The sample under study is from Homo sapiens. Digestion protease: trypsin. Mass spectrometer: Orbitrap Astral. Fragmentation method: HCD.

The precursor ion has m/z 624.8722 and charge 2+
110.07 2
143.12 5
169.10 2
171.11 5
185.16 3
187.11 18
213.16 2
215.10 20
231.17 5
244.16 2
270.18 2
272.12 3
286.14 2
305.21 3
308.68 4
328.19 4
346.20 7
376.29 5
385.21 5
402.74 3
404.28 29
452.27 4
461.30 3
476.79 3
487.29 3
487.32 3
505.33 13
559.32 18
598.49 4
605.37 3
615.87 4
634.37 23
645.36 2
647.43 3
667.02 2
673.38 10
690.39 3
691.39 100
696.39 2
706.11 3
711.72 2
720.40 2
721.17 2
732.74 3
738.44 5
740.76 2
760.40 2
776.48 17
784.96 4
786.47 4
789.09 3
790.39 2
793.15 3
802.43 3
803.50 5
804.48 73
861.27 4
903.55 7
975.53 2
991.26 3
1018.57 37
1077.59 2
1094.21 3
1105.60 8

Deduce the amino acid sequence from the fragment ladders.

The precursor at m/z 624.8722, charge 2+, has a neutral mass of 1247.730 Da.

b series, N-terminal end first, starting from the mass of a proton (1.007):
b1 404.28: +403.27 = V with the terminal +304.21
b2 505.33: +101.05 = T
b3 634.37: +129.04 = E
b4 691.39: +57.02 = G
b5 804.48: +113.09 = L/I
b6 903.55: +99.07 = V
b7 1018.57: +115.02 = D
Gap between the last b ion and the whole peptide (MH+, less water): 212.16 = a gap that could be L/I + V

Combined: (+304.21)-VTEGLVD(212.16 Da). These steps give only the mass of each gap. Leu and Ile weigh the same, so both are written L.

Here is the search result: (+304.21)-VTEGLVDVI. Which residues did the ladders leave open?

The gap of 212.16 is VI, calculated 212.152.
Its calculated mass is 1247.730 Da, and the precursor gives 1247.730.

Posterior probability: 0.99
Fragment matches: 143.12: GL-CO internal, 171.11: GL internal, 187.11: VD-CO internal, 213.16: y2-H2O, 215.10: VD internal, 231.17: y2, 270.18: GLV internal, 305.21: intact tag, 328.19: y3-H2O, 346.20: y3, 376.29: a1, 385.21: GLVD internal, 404.28: b1, 487.32: b2-H2O, 505.33: b2, 634.37: b3, 673.38: b4-H2O, 691.39: b4, 776.48: a5, 786.47: b5-H2O, 804.48: b5, 903.55: b6, 1018.57: b7